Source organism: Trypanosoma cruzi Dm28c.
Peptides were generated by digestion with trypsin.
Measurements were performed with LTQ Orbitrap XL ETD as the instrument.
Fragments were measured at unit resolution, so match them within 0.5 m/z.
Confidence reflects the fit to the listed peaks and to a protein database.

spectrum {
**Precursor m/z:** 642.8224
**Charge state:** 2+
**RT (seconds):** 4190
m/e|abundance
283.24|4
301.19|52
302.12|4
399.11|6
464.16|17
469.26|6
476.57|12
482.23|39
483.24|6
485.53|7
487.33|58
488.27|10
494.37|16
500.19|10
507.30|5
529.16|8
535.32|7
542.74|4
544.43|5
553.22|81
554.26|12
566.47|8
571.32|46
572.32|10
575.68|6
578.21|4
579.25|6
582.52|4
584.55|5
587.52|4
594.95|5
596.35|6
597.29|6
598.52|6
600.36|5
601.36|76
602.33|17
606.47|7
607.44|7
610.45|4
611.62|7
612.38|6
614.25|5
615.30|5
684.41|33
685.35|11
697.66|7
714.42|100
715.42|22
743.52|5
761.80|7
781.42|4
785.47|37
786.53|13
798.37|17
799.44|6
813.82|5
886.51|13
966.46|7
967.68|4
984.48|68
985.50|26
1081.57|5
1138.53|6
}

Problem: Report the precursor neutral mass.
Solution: Neutral mass: 1283.630 Da; formula: (m/z − 1.00728) × 2.

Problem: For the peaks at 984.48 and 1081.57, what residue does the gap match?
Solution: Gap of 97.09 observed, consistent with residue mass 97.05 for proline (P).

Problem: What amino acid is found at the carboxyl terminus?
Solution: Lysine (K)

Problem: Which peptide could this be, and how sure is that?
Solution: (-17.03)-QWTTALNWPGK 99%

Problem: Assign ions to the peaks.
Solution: 283.24 [y3-H2O+], 301.19 [y3+], 399.11 [b3+], 469.26 [y4-H2O+], 482.23 [b4-H2O+], 487.33 [y4+], 488.27 [y4+ isotope], 494.37 [y9++], 500.19 [b4+], 553.22 [b5-H2O+], 571.32 [b5+], 572.32 [b5+ isotope], 587.52 [y10++], 601.36 [y5+], 602.33 [y5+ isotope], 684.41 [b6+], 685.35 [b6+ isotope], 714.42 [y6+], 715.42 [y6+ isotope], 781.42 [b7-NH3+], 785.47 [y7+], 786.53 [y7+ isotope], 798.37 [b7+], 799.44 [b7+ isotope], 886.51 [y8+], 966.46 [b8-H2O+], 984.48 [b8+], 985.50 [b8+ isotope], 1081.57 [b9+], 1138.53 [b10+]

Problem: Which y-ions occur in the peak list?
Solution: y3, y4, y5, y6, y7, y8, y9 and y10.